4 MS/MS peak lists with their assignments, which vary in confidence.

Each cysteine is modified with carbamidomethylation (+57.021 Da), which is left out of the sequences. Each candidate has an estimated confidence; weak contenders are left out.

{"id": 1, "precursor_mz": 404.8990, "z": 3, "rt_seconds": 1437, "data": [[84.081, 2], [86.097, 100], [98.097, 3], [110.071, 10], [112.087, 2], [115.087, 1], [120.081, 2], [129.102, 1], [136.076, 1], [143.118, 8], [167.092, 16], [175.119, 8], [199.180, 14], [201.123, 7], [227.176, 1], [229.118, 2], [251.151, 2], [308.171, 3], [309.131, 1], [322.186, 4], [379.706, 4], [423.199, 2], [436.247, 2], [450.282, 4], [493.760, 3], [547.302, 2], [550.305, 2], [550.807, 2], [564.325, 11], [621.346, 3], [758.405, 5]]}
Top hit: LDIRLSGPWR
Est. probability: 0.85
Other contenders: LDILRSGPWR 0.05
Formula: C55H89N17O14
Bonds covered: 4 of 9
Measured neutral mass: 1211.675 Da
Assigned peaks under the best match:
  86.097 immonium L/I
  112.087 immonium R-NH3
  175.119 y1
  201.123 a2
  229.118 b2
  436.247 y7++
  550.305 y9++
  550.807 y9++ iso1

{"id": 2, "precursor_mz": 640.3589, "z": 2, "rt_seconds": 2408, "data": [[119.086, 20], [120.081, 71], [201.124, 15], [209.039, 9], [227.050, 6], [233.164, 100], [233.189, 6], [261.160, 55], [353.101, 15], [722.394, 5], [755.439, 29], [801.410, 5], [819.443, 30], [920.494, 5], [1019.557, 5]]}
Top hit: FIVTPPLFAM(ox)K
Est. probability: 0.85
Other contenders: none
Formula: C63H98N12O14S
Bonds covered: 4 of 10
Measured neutral mass: 1278.703 Da
Assigned peaks:
  120.081 immonium F
  201.124 int(VT)
  233.164 a2
  261.160 b2
  722.394 y6
  819.443 y7
  920.494 y8
  1019.557 y9

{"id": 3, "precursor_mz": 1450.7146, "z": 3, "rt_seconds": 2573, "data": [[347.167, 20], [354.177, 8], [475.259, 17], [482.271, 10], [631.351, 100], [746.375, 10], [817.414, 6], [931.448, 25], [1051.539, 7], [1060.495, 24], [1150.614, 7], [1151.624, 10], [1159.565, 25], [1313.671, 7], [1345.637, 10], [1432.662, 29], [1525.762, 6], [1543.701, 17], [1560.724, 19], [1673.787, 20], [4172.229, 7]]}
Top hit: VIYPAGQKQEQLAVTNNDENSTYLIQSWVENADGVKDGR
Est. probability: 0.90
Other contenders: none
Formula: C188H293N53O66
Bonds covered: 12 of 38
Measured neutral mass: 4349.122 Da
Assigned peaks:
  347.167 y3
  354.177 int(PAGQ)
  475.259 y4
  482.271 int(PAGQK)
  631.351 y6
  746.375 y7
  817.414 y8
  931.448 y9
  1060.495 y10
  1159.565 y11
  1345.637 y12
  1432.662 y13
  1543.701 y14-NH3
  1560.724 y14
  1673.787 y15

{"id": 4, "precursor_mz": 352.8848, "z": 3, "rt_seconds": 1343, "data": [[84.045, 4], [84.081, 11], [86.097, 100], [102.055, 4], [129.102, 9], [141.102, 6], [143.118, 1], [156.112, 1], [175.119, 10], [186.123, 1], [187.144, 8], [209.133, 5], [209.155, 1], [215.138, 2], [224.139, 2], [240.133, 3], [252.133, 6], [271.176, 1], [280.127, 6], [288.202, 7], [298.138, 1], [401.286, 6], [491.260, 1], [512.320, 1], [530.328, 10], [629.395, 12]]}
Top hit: no peptide assigned
Measured neutral mass: 1055.633 Da

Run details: Cleaved with trypsin. The data come from Q Exactive.